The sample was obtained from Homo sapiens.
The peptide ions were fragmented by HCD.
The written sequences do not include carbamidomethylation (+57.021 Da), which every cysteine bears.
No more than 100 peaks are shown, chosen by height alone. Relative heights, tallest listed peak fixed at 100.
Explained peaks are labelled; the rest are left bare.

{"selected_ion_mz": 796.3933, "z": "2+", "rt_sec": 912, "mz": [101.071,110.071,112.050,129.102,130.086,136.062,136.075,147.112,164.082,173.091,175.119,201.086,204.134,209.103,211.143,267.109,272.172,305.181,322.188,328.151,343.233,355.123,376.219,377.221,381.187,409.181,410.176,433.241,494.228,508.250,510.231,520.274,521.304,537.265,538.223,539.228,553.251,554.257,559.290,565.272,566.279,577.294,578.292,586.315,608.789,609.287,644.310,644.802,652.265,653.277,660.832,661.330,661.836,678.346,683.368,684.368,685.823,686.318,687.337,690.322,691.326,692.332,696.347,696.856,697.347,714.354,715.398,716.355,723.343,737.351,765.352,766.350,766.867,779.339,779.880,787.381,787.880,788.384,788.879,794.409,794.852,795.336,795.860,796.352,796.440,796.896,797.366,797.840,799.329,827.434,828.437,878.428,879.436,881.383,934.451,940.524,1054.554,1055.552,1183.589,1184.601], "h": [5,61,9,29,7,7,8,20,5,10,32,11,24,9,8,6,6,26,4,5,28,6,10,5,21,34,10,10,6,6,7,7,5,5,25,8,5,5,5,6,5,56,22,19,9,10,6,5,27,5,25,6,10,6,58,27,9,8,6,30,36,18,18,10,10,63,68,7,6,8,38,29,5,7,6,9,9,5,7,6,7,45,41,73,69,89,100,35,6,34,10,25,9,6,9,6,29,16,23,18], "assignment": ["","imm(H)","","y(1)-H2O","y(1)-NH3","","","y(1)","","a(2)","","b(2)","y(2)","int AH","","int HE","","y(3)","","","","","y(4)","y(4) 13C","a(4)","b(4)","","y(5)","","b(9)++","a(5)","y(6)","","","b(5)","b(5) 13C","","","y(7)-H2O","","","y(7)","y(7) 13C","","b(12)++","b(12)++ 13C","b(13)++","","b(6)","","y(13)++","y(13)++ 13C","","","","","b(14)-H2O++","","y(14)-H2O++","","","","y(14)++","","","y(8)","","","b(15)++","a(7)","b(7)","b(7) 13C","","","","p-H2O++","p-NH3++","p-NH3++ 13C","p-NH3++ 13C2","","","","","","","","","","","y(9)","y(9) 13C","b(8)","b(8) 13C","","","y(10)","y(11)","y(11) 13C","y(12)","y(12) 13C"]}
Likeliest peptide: AEAHENIIHGSGATGK, 0.99
Mods: none; Molecular formula: C66H106N22O24; Calculated monoisotopic mass: 1590.7750 Da; Mass error: -1.9 ppm; Intensity explained: 47%; Cleavages seen: 14 of 15; Protein: Quinone oxidoreductase (CRYZ, Q08257); Observed mass: 1590.772 Da; Residues the ladder does not order: A1-E2